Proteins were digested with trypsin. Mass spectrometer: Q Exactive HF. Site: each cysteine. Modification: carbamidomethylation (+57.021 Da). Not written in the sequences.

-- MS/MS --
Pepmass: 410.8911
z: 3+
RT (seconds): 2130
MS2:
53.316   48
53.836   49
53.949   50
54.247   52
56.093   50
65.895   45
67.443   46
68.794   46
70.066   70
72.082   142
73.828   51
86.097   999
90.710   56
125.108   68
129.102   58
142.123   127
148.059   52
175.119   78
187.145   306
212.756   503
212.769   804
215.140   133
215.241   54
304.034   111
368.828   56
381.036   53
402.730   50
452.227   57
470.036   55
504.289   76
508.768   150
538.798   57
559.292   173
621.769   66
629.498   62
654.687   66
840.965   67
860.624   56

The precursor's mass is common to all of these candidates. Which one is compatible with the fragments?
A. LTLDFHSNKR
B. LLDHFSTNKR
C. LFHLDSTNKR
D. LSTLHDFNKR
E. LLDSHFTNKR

The answer is LTLDFHSNKR, option A.

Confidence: very strong
Ion assignments: imm. L/I at 86.097, y_1+ at 175.119, a_2+ at 187.145, b_2+ at 215.140, y_7++ at 452.227, y_4+ at 504.289, y_8++ at 508.768, y_9++ at 559.292